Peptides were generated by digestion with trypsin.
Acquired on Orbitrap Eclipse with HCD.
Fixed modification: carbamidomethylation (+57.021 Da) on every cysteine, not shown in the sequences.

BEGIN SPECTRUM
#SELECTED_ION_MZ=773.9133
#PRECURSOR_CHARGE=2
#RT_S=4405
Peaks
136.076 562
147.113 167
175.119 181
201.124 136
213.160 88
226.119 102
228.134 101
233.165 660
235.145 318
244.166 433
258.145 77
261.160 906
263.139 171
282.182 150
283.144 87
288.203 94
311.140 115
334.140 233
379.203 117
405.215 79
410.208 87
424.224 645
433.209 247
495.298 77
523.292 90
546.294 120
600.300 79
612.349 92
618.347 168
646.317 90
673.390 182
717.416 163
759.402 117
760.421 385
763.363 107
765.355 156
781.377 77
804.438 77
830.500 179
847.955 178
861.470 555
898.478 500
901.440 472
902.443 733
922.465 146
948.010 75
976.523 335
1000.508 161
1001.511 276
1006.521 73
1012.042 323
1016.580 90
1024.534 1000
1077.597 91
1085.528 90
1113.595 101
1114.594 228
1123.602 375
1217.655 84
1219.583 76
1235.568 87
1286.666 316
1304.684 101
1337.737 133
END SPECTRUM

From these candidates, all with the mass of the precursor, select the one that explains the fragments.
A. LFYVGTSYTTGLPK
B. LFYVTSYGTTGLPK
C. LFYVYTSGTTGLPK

(C)

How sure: 0.99
Peak assignments: 147.113 y1, 244.166 y2, 673.390 y7, 760.421 y8, 861.470 y9, 1024.534 y10, 1123.602 y11, 1286.666 y12, 261.160 b2, 424.224 b3, 523.292 b4, 1006.521 y10-H2O, 233.165 a2, 495.298 a4, 235.145 YV-CO internal, 263.139 YV internal, 283.144 FY-CO internal, 311.140 FY internal, 410.208 FYV internal, 136.076 imm Y
Apparently also in the isolation window: ADFVIVPSEGIENR, 2+, precursor 773.40. Ions: 175.119 y1, 334.140 b3, 433.209 b4, 546.294 b5, 901.440 y8, 1000.508 y9, 1113.595 y10